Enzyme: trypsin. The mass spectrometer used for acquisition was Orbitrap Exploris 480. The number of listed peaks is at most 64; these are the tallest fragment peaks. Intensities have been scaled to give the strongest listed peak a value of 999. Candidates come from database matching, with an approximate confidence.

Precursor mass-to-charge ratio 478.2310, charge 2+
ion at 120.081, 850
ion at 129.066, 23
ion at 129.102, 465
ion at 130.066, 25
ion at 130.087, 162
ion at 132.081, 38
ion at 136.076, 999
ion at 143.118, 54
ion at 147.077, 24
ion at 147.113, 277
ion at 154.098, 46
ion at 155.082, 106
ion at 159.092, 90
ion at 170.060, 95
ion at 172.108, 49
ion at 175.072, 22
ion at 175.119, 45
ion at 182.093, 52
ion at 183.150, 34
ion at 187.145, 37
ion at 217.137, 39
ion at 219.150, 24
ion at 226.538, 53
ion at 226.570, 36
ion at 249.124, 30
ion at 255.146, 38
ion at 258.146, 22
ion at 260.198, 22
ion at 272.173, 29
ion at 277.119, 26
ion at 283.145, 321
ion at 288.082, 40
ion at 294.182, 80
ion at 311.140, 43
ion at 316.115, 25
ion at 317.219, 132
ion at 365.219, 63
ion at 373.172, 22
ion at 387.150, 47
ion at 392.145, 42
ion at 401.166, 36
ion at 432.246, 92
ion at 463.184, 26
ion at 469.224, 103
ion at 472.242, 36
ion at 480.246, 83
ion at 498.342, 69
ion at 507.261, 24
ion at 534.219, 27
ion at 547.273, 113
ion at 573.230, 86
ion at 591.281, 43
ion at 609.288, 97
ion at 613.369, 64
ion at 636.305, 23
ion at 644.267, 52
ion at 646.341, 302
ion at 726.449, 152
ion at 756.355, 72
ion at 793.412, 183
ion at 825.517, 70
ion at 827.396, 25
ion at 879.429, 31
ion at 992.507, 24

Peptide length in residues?
8 amino acid residues.

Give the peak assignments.
y1+ +K 147.113, y2+ +F 294.182, y3+ +A 365.219, y4+ +D 480.246, y5+ +E 609.288, y6+ +F 756.355, y7+ +A 827.396, y1-H2O+ 129.102, y1-NH3+ 130.087, y5-H2O+ 591.281, b2-H2O+ 182.093, b5-H2O+ 573.230, b6-H2O+ 644.267, a2+ 172.108, precursor-H2O++ 469.224, internal-EDA 316.115, internal-FED 392.145, internal-AFED 463.184, immonium F 120.081

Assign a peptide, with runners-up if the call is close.
#1 QAFEDAFK: confident, 99%
Apparently also in the isolation window: KVIDLIPR [z=2] - y1+ 175.119, y2+ 272.173, y4+ 498.342, y5+ 613.369, y6+ 726.449, y7+ 825.517